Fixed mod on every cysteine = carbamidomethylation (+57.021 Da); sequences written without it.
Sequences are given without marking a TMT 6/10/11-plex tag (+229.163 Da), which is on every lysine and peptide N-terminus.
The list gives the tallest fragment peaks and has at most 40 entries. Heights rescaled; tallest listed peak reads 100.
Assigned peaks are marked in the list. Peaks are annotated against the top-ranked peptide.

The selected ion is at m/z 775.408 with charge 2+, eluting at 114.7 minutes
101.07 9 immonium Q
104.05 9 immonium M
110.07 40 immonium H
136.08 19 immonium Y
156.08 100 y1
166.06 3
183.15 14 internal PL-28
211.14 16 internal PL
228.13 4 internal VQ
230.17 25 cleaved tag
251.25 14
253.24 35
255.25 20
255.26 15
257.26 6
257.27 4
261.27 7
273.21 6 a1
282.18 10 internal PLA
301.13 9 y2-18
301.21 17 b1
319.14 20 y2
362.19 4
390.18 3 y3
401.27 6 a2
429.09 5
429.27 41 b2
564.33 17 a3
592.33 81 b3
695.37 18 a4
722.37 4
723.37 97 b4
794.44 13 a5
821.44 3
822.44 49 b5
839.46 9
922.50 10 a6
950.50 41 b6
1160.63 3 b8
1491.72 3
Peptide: AQYMVQPLAYH, 0.99
Modifications: only the fixed ones; Bonds covered: 9 of 10; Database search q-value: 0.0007; Order taken from the database: P7-L8

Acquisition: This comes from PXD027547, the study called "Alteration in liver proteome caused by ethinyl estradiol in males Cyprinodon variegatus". Biological source: Cyprinodon variegatus. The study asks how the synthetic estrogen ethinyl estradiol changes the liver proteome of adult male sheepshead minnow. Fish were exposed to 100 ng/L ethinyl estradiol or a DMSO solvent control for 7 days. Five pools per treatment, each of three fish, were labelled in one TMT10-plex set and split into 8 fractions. Sample conditions: run type: fraction series; material: liver; sex: male; TMT mix: 5 ethinyl estradiol 100 ng/L pools and 5 solvent control (DMSO) pools; time: 7 days exposure. The sample was digested using trypsin. Spectra were acquired on LTQ Orbitrap Elite.